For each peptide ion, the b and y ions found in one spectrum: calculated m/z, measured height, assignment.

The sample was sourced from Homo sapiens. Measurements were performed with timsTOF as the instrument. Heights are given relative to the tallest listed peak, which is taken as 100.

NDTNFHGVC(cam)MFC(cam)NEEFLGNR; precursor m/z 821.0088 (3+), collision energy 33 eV
331.125 | 62% b3 / 346.183 | 80% y3 / 459.267 | 53% y4 / 606.336 | 75% y5 / 729.295 | 82% b6 / 735.378 | 100% y6 / 788.821 | 43% y12++ / 799.303 | 73% b13++
863.824 | 56% b14++ / 864.421 | 64% y7 / 885.385 | 9% b8 / 935.395 | 96% y15++ / 978.464 | 50% y8 / 1065.951 | 64% y17++ / 1138.495 | 62% y9 / 1323.525 | 22% b11

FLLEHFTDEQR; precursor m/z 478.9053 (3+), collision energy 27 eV
175.119 | 71% y1 / 303.178 | 78% y2 / 432.220 | 76% y3 / 466.715 | 100% y7++ / 531.236 | 9% y8++ / 547.247 | 37% y4 / 587.778 | 51% y9++ / 644.320 | 71% y10++
648.295 | 35% y5 / 795.363 | 70% y6 / 932.422 | 73% y7 / 1061.465 | 56% y8

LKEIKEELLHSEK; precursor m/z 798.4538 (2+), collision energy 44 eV
363.187 | 90% y3 / 371.229 | 73% b3 / 484.313 | 28% b4 / 500.246 | 26% y4 / 613.330 | 43% y5 / 726.414 | 66% y6 / 855.457 | 100% y7 / 983.577 | 65% b8
984.500 | 42% y8 / 1096.661 | 24% b9 / 1112.595 | 55% y9 / 1233.720 | 43% b10

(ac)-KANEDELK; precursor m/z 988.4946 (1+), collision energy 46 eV
260.197 | 14% y2 / 485.235 | 61% b4 / 504.266 | 50% y4 / 633.309 | 82% y5 / 729.305 | 80% b6 / 747.352 | 38% y6 / 842.389 | 100% b7

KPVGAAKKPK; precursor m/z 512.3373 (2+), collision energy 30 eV
382.245 | 48% b4 / 453.282 | 100% b5 / 524.319 | 67% b6 / 652.414 | 41% b7 / 780.509 | 70% b8 / 895.572 | 69% y9

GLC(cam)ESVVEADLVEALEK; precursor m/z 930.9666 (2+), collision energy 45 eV
276.155 | 61% y2 / 331.143 | 89% b3 / 389.239 | 78% y3 / 460.186 | 58% b4 / 460.277 | 23% y4 / 547.218 | 19% b5 / 589.319 | 92% y5 / 646.286 | 59% b6
688.388 | 30% y6 / 745.355 | 74% b7 / 801.472 | 19% y7 / 874.398 | 91% b8 / 916.499 | 39% y8 / 945.435 | 40% b9 / 987.536 | 100% y9 / 1060.462 | 28% b10
1116.578 | 64% y10 / 1173.546 | 48% b11 / 1215.647 | 93% y11 / 1314.715 | 64% y12 / 1401.657 | 40% b13 / 1401.747 | 19% y13

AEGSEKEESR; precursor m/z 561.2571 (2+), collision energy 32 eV
520.236 | 100% y4 / 648.331 | 71% y5 / 777.374 | 70% y6 / 921.427 | 31% y8 / 1050.470 | 59% y9

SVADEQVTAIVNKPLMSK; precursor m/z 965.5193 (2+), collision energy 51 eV
478.269 | 31% y4 / 502.214 | 100% b5 / 575.322 | 48% y5 / 630.273 | 56% b6 / 729.341 | 43% b7 / 817.460 | 14% y7 / 830.389 | 19% b8 / 901.426 | 40% b9
916.528 | 61% y8 / 1029.613 | 14% y9 / 1100.650 | 43% y10 / 1201.697 | 50% y11 / 1300.766 | 29% y12

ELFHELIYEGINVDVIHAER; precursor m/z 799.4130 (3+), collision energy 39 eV
385.198 | 91% b6++ / 469.756 | 91% y8++ / 512.258 | 90% y4 / 526.778 | 98% y9++ / 527.261 | 100% b4 / 616.303 | 32% b10++ / 625.342 | 60% y5 / 656.304 | 95% b5
672.845 | 94% b11++ / 724.410 | 42% y6 / 729.867 | 42% b12++ / 769.388 | 68% b6 / 839.437 | 84% y7 / 882.472 | 59% b7 / 938.505 | 81% y8 / 1045.535 | 54% b8
1052.548 | 63% y9 / 1231.599 | 80% b10

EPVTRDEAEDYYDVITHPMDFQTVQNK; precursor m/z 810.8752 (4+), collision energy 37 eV
261.156 | 39% y2 / 389.214 | 68% y3 / 571.752 | 60% b10++ / 698.347 | 53% b6 / 717.389 | 50% y6 / 779.888 | 75% y13++ / 792.328 | 59% b13++ / 829.422 | 45% y14++
864.457 | 28% y7 / 886.935 | 54% y15++ / 968.467 | 100% y16++ / 1049.999 | 48% y17++ / 1207.552 | 27% y20++

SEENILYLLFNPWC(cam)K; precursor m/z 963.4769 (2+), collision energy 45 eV
460.167 | 100% b4 / 573.251 | 55% b5 / 704.318 | 19% y5 / 964.471 | 29% y7 / 1336.678 | 24% b11 / 1353.702 | 14% y10 / 1466.786 | 13% y11

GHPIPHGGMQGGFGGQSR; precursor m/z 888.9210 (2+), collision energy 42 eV
405.224 | 58% b4 / 504.252 | 89% y5 / 639.336 | 59% b6 / 765.364 | 100% y8 / 1081.484 | 60% y11 / 1138.506 | 52% y12 / 1275.565 | 56% y13 / 1372.618 | 37% y14